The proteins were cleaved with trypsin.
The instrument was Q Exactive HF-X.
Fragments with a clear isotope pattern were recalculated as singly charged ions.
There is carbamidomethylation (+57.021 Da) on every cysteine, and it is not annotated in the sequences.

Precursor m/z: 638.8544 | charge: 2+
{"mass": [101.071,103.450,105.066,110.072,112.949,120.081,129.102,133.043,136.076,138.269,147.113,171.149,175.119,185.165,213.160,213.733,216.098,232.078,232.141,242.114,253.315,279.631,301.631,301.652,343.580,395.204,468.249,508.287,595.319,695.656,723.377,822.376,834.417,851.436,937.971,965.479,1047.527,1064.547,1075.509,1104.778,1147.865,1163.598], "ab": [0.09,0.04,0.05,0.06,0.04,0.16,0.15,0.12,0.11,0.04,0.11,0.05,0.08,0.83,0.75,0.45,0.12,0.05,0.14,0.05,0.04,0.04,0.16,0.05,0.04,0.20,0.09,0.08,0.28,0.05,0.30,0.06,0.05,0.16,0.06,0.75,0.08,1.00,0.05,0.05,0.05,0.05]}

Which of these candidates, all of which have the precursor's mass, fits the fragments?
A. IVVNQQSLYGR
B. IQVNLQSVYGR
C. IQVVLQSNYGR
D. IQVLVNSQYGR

Candidate A: IVVNQQSLYGR. Count of matched b and y ions: 10 for A, 4 for B, 4 for C and 4 for D.

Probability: 99%
Ions assigned:
| m/z | ion |
|---|---|
| 175.119 | y1 +R |
| 232.141 | y2 +G |
| 395.204 | y3 +Y |
| 508.287 | y4 +L |
| 595.319 | y5 +S |
| 723.377 | y6 +Q |
| 851.436 | y7 +Q |
| 965.479 | y8 +N |
| 1064.547 | y9 +V |
| 213.160 | b2 +IV |
| 834.417 | y7-NH3 |
| 1047.527 | y9-NH3 |
| 185.165 | a2 |
| 216.098 | internal QS |
| 101.071 | immonium Q |
| 136.076 | immonium Y |